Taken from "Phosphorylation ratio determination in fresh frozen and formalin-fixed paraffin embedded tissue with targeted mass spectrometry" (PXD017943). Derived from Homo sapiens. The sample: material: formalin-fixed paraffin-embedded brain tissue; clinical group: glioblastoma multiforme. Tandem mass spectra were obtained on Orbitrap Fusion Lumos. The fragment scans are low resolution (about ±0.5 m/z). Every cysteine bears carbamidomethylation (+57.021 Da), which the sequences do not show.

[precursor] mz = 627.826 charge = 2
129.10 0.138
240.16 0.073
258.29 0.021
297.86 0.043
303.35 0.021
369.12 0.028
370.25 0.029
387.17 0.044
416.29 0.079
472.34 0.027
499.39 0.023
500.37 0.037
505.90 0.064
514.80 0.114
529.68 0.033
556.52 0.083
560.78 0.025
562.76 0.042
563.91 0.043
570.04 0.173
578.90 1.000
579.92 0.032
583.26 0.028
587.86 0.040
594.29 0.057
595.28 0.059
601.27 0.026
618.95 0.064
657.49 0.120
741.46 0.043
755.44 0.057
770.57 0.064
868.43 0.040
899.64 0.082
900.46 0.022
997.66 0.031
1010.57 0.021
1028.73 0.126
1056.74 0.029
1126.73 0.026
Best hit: KEEITGT[+79.9663]LRK (confidence 95%); else KEEIT[+79.9663]GTLRK (confidence 5%)
Formula: C50H92N15O20P | Calculated monoisotopic mass: 1253.6381 Da | Bond coverage: 6 of 9 | Protein match: Talin-1 (TLN1, Q9Y490) | Taxon: Homo sapiens | Order not fixed by the main ion series: G6-T7, R9-K10
Annotation under the best match:
* 578.90 = parent-H3PO4(2+)
* 129.10 = y1-H2O
* 1028.73 = y9-H3PO4
* 657.49 = y6-H3PO4
* 514.80 = y9-H3PO4(2+)
* 556.52 = y5-H3PO4
* 899.64 = y8-H3PO4
* 416.29 = y3
* 240.16 = b2-H2O
* 770.57 = y7-H3PO4
* 618.95 = parent-H2O(2+)
* 505.90 = b9-H3PO4(2+)
* 755.44 = y6
* 387.17 = b3
* 563.91 = y9(2+)
* 741.46 = b7-H3PO4
* 868.43 = y7
* 500.37 = b4
* 370.25 = b3-NH3
* 583.26 = b5-H2O
* 472.34 = a4
* 601.27 = b5
* 900.46 = y8-H3PO4 iso1
* 1010.57 = b9-H3PO4
* 303.35 = y2